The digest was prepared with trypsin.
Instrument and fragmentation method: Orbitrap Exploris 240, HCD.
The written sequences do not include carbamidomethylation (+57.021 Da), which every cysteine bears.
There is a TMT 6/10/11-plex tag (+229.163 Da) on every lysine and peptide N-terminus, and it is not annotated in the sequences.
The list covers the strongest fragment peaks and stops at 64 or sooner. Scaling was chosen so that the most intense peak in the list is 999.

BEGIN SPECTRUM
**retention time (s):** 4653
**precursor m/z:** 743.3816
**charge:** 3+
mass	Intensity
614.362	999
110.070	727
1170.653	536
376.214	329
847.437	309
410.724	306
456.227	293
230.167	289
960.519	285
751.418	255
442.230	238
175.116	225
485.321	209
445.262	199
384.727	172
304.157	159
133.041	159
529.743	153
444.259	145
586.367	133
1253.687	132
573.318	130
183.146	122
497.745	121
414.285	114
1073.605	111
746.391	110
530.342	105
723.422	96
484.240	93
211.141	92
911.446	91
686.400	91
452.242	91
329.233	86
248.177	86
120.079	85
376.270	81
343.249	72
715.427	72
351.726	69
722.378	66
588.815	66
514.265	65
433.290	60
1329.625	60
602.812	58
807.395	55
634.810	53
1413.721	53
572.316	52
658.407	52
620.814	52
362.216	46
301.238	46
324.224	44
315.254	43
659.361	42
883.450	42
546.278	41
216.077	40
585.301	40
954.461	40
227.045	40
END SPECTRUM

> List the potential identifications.
IAAEHCM(ox)PLLTSLLEER [secure, 99%]

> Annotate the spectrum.
H immonium	110.070
C(cam) immonium	133.041
y1	175.116
int. PL-28	183.146
int. PL	211.141
tag ion	230.167
y2	304.157
a1	315.254
int. PLL	324.224
b1	343.249
b5^2	376.214
b2	414.285
b6^2	456.227
b3	485.321
b7^2	529.743
y4	546.278
a4	586.367
b4	614.362
b9^2	634.810
y5	659.361
a5	723.422
y6	746.391
b5	751.418
y7	847.437
a6	883.450
b6	911.446
y8	960.519
y9	1073.605
y10	1170.653
y11-64	1253.687
y12-64	1413.721

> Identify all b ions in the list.
b1, b2, b3, b4, b5, b6, b7 and b9.

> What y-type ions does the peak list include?
y1, y2, y4, y5, y6, y7, y8, y9 and y10.

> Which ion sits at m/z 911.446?
Peak m/z 911.446 -> b6: the first 6 residues (IAAEHC), charge 1+.